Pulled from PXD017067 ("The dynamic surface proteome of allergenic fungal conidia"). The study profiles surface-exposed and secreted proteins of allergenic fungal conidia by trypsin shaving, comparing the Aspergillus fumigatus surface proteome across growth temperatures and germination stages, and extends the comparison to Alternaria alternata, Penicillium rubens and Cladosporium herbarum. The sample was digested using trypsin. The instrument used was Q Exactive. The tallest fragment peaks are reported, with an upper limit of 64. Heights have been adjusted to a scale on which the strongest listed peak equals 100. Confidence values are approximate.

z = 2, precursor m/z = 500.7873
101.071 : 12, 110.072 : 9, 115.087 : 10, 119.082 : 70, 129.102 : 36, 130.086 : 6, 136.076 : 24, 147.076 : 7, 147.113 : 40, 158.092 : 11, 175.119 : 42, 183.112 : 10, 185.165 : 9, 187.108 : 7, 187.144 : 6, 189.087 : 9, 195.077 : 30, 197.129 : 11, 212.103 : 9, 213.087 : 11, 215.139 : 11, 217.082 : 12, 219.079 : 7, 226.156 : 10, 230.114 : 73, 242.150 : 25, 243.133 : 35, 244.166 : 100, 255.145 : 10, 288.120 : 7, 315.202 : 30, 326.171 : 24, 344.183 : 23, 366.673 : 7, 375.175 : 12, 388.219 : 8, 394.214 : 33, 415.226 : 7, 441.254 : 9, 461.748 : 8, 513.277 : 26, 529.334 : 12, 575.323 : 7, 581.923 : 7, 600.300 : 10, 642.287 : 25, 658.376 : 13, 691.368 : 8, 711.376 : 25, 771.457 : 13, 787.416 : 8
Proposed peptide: TQIETIAPK [very strong]
Mods: none; Chemical formula: C44H77N11O15; Intensity explained: 43%; Cleavages seen: 6 of 8; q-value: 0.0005; Neutral mass: 999.560 Da; Peptide ends: one end was not made by the enzyme; Residues the ladder does not order: T1-Q2, T5-I6
What each peak is: 101.07 imm(Q) | 129.10 y1-H2O | 130.09 y1-NH3 | 147.11 y1 | 212.10 b2-H2O | 213.09 b2-NH3 | 226.16 y2-H2O | 230.11 b2 | 244.17 y2 | 315.20 y3 | 326.17 b3-NH3 | 344.18 int(IET) | 441.25 y8-H2O 2+ | 529.33 y5 | 658.38 y6 | 771.46 y7